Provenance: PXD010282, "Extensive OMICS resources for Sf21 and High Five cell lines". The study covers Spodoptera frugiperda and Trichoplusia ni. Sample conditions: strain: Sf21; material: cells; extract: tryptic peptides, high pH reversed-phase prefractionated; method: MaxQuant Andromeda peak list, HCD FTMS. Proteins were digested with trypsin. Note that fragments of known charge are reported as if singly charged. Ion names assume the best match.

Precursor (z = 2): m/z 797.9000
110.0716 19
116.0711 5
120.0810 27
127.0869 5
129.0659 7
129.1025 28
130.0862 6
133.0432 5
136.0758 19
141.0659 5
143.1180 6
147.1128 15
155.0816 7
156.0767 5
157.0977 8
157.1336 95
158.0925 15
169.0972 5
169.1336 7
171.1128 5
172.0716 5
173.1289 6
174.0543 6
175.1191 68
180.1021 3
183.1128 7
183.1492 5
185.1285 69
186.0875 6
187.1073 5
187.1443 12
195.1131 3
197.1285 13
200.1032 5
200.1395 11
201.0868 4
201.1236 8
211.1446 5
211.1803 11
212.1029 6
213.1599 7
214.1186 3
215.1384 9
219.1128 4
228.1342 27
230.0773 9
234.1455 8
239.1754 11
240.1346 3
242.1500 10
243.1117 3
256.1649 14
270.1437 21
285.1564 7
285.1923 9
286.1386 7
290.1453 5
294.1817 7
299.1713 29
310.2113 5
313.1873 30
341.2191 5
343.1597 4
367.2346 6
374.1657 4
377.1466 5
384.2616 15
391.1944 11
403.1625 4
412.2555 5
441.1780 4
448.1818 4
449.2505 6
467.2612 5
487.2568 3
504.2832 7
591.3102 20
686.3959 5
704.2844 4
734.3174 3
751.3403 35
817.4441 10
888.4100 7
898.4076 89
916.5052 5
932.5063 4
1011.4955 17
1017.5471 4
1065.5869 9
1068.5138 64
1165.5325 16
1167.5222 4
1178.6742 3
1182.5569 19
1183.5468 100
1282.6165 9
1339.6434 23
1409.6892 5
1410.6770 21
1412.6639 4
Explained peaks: y1 +R at 175.12 | y2 +D at 290.15 | y3 +T at 391.19 | y4 +L at 504.28 | y5 +S at 591.31 | y6 +C(cam) at 751.34 | y7 +F at 898.41 | y8 +I at 1011.50 | y9 +G at 1068.51 | y10 +N(deam) at 1183.55 | y11 +V at 1282.62 | y12 +G at 1339.64 | y13 +A at 1410.68 | b2 +AI at 185.13 | b3 +A at 256.16 | b4 +G at 313.19 | b5 +V at 412.26 | y1-17 at 158.09 | y3-17 at 374.17 | y4-17 at 487.26 | y6-17 at 734.32 | y10-18 at 1165.53 | a2 at 157.13 | a4 at 285.19 | a5 at 384.26 | int AG at 129.07 | int GV-28 at 129.10 | int GI-28 at 143.12 | int GV at 157.10 | int GI at 171.11 | int SL-28 at 173.13 | int SL-18 at 183.11 | int LT-28 at 187.14 | int LT-18 at 197.13 | int SL at 201.12 | int LT at 215.14 | int AGV at 228.13 | int IAG at 242.15 | int N(deam)GI at 286.14 | int IAGV at 341.22 | int AGVN(deam) at 343.16 | Imm-F at 120.08 | Imm-C(cam) at 133.04
Shortlist:
#1 AIAGVN(deam)GIFC(cam)SLTDR: 99%
Molecular formula: C68H111N19O23S | Bonds covered: 13 of 14 | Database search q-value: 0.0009 | Observed mass: 1593.785 Da